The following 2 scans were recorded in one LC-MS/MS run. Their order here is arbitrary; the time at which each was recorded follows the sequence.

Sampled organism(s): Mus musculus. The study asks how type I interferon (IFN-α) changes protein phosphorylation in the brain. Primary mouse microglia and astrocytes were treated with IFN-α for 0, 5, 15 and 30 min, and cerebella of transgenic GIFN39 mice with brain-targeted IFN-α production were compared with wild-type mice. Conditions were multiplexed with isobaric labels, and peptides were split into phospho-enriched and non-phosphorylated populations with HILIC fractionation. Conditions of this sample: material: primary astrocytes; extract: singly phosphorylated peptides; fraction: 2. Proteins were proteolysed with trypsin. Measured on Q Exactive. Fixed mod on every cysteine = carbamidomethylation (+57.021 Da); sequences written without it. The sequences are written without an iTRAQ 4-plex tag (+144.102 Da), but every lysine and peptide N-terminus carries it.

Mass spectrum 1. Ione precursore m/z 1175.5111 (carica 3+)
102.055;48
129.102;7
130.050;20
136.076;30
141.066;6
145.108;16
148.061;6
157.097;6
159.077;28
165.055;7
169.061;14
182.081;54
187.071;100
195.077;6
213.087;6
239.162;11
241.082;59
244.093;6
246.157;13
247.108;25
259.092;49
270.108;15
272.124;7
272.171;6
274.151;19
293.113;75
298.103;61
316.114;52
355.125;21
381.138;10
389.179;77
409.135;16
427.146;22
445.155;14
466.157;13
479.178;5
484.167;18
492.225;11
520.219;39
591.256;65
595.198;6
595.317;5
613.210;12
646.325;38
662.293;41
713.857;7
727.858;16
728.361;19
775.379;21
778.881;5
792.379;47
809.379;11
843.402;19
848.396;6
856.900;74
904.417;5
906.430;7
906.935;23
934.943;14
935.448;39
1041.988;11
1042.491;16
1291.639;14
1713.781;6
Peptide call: EDMAALEKDYEEVGVDSVEGEGEEEGEEY - 0.99
Fragment ions: 102.06 (imm E); 129.10 (int(VG-CO)); 136.08 (imm Y); 145.11 (intact tag); 157.10 (int(VG)); 159.08 (int(EG-CO)); 169.06 (int(EG-H2O)); 182.08 (y1+); 187.07 (int(EG)); 241.08 (int(EE-H2O)); 244.09 (int(GEG)); 246.16 (a1+); 259.09 (int(EE)); 272.12 (int(GVD)); 274.15 (b1+); 293.11 (y2-H2O+); 298.10 (int(EGE-H2O)); 316.11 (int(EGE)); 389.18 (b2+); 445.16 (int(EGEE)); 479.18 (y4-H2O+); 492.23 (a3+); 520.22 (b3+); 591.26 (b4+); 646.33 (b9++); 662.29 (b5+); 727.86 (b10++); 728.36 (b10++ iso1); 775.38 (b6+); 792.38 (b11++); 856.90 (b12++); 904.42 (b7+); 906.43 (b13++); 934.94 (b14++); 1041.99 (b16++); 1042.49 (b16++ iso1); 1291.64 (b9+)
Retention time: 144.4 min

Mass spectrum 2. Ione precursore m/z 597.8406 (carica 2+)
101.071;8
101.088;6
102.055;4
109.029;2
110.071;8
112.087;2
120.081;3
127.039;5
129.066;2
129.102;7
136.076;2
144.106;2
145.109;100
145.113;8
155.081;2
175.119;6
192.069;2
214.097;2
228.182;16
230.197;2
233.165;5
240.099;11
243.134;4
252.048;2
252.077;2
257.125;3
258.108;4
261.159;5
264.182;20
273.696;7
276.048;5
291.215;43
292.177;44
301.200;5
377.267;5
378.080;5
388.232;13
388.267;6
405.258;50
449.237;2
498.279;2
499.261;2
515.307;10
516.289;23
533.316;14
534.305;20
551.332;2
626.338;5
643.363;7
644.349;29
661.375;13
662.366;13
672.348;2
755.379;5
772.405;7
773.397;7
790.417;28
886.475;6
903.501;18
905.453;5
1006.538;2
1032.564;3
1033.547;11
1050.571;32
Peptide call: FLEQQNK - 0.99
Fragment ions: 101.07 (imm Q); 102.06 (imm E); 120.08 (imm F); 145.11 (intact tag); 240.10 (int(EQ-H2O)); 243.13 (int(LE)); 257.13 (int(QQ)); 258.11 (int(EQ)); 264.18 (a1+); 291.22 (y1+); 292.18 (b1+); 377.27 (a2+); 388.23 (y2-NH3+); 405.26 (b2+); 515.31 (y3-H2O+); 516.29 (b3-H2O+); 533.32 (y3+); 534.31 (b3+); 643.36 (y4-H2O+); 644.35 (b4-H2O+); 661.38 (y4+); 662.37 (b4+); 772.41 (b5-H2O+); 773.40 (b5-NH3+); 790.42 (b5+); 886.48 (y6-NH3+); 903.50 (y6+)
Retention time: 64.9 min